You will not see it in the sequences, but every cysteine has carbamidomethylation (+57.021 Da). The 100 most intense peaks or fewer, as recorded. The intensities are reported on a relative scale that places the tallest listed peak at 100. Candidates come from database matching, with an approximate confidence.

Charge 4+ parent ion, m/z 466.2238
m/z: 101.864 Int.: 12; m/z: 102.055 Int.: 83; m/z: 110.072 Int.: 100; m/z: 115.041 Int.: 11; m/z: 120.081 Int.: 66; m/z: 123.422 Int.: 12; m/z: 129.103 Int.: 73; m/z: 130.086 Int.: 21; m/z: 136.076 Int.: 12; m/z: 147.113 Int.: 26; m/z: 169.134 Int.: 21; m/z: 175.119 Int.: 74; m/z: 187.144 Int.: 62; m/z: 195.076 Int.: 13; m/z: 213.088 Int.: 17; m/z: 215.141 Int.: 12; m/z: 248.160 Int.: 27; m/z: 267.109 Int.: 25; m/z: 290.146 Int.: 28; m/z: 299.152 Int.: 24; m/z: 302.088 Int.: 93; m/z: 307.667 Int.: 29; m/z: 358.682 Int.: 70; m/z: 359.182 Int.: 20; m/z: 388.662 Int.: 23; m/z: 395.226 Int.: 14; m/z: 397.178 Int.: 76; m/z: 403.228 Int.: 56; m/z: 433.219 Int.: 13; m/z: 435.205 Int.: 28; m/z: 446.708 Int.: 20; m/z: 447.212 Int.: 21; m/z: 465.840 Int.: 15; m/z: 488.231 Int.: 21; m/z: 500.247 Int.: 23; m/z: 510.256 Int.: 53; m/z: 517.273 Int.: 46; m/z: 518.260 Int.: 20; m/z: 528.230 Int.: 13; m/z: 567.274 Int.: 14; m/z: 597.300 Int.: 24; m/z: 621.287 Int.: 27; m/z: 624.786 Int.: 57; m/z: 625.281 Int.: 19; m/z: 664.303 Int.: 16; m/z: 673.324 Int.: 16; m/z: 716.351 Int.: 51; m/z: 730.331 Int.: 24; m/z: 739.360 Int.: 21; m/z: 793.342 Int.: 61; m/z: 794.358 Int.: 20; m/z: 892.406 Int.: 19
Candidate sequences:
1. HEKPKPWDDDPNIDR (prob. 0.99)
Molecular formula: C81H120N24O27; Calculated monoisotopic mass: 1860.8755 Da; Error: -5.0 ppm; Cleavages seen: 7 of 14
What each peak is: 175.119 y1, 290.146 y2, 403.228 y3, 517.273 y4, 307.667 y5²⁺, 267.109 b2, 567.274 b9²⁺, 624.786 b10²⁺, 730.331 b12²⁺, 500.247 y4-NH3, 597.300 y5-NH3, 299.152 y5-NH3²⁺, 664.303 b11-H2O²⁺, 102.055 imm(E), 110.072 imm(H)

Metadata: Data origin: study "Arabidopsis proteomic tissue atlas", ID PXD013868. Sample origin: Arabidopsis thaliana. Conditions of this sample: strain: Columbia-0; genotype: wild type. Protease: trypsin. The mass spectrometer used was Q Exactive HF, with HCD as the fragmentation method.